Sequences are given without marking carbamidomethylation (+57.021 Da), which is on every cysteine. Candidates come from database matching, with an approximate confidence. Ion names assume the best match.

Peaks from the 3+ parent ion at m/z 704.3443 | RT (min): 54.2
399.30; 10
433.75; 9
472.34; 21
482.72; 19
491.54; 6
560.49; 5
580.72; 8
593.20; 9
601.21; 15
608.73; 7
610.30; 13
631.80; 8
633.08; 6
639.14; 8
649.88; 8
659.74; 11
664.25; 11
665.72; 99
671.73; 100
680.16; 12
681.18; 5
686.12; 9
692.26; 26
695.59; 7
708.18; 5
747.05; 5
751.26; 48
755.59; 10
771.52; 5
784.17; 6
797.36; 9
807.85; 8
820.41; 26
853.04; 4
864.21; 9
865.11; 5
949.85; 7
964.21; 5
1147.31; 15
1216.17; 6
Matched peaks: 472.34 [y4]; 601.21 [y5]; 797.36 [y7]; 399.30 [y7++]; 482.72 [y8++]; 580.72 [y10++]; 664.25 [y11++]; 751.26 [y13++]; 807.85 [y14++]; 949.85 [y17++]; 610.30 [b6]; 755.59 [b14++]; 820.41 [b15++]; 433.75 [y8-H3PO4++]; 593.20 [b6-NH3]; 608.73 [b12-H3PO4++]; 771.52 [b15-H3PO4++]; 671.73 [precursor-H3PO4+++]
Match: LVGLNLSSS[+79.9663]PVS[+79.9663]PVESPLR
Chance of being right: 90%
Alternative assignments: none found
Molecular formula: C86H149N23O34P2 | Precursor neutral mass: 2110.011 Da

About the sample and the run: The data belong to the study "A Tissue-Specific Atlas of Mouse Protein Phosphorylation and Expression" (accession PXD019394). Sample: Mus musculus. Sample conditions: run type: fraction series; material: testis; extract: phosphopeptides, SCX-IMAC enrichment; fraction: 2. Proteins were proteolysed with trypsin. Instrument used: LTQ Orbitrap. Fragmentation used: CID. Expect fragment mass errors of up to 0.5 m/z.